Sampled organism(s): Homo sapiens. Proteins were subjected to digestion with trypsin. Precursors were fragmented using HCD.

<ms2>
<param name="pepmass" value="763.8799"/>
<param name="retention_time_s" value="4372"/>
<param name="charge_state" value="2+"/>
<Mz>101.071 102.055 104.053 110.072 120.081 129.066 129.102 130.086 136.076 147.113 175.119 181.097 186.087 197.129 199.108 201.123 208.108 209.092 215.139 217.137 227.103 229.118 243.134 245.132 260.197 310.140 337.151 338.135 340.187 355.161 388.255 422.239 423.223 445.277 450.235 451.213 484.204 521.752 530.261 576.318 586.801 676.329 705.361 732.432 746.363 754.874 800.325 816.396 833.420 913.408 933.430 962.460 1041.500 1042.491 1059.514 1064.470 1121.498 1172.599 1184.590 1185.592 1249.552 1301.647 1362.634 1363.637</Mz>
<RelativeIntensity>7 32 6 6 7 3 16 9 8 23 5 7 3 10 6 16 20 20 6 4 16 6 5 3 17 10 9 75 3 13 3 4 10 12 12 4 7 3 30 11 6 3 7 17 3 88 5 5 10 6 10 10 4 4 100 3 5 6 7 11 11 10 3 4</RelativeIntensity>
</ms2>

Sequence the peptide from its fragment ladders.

For the precursor at m/z 763.8799 in charge state 2+, the neutral mass is 1525.745 Da.

The y series is read from the C-terminus and starts from water plus a proton (19.018):
y1 147.113: +128.095 = K
y2 260.197: +113.084 = L/I
y3 388.255: +128.058 = Q
y4 445.277: +57.022 = G
y5 576.318: +131.041 = M
y6 705.361: +129.043 = a gap consistent with E
y7 833.420: +128.059 = Q
y8 962.460: +129.040 = E
y9 1059.514: +97.054 = P
y10 1172.599: +113.085 = L/I
y11 1301.647: +129.048 = E
MH+ exceeds the last y ion by 225.11, corresponding to a gap (could be P + Q, in either order)

The steps fix <225.11>ELPEQ<129.043>MGQLK, where a mass stands for residues that they leave open. Each L may be isoleucine.

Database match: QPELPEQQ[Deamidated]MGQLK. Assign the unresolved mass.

QP weighs 225.111, for the gap of 225.11.
Q[Deamidated] weighs 129.043, for the gap of 129.043.
Calculated mass 1525.745 Da; observed 1525.745 Da.

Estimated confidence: 0.98
Fragment matches: [(101.071, "a1"), (102.055, "immonium E"), (104.053, "immonium M"), (129.102, "y1-H2O"), (130.086, "y1-NH3"), (147.113, "y1"), (186.087, "int. GQ"), (199.108, "int. PE-CO"), (208.108, "b2-H2O"), (209.092, "b2-NH3"), (215.139, "int. EL-CO"), (227.103, "int. PE"), (243.134, "int. EL"), (260.197, "y2"), (337.151, "b3-H2O"), (338.135, "b3-NH3"), (340.187, "int. PEL"), (355.161, "b3"), (388.255, "y3"), (445.277, "y4"), (450.235, "b4-H2O"), (484.204, "int. PEQQ[Deamidated]"), (521.752, "y9-NH3++"), (530.261, "y9++"), (576.318, "y5"), (586.801, "y10++"), (676.329, "b6-H2O"), (705.361, "y6"), (754.874, "prec-H2O++"), (816.396, "y7-NH3"), (833.420, "y7"), (933.430, "b8-H2O"), (962.460, "y8"), (1041.500, "y9-H2O"), (1042.491, "y9-NH3"), (1059.514, "y9"), (1064.470, "b9-H2O"), (1121.498, "b10-H2O"), (1172.599, "y10"), (1249.552, "b11-H2O"), (1301.647, "y11"), (1362.634, "b12-H2O"), (1363.637, "b12-H2O iso1")]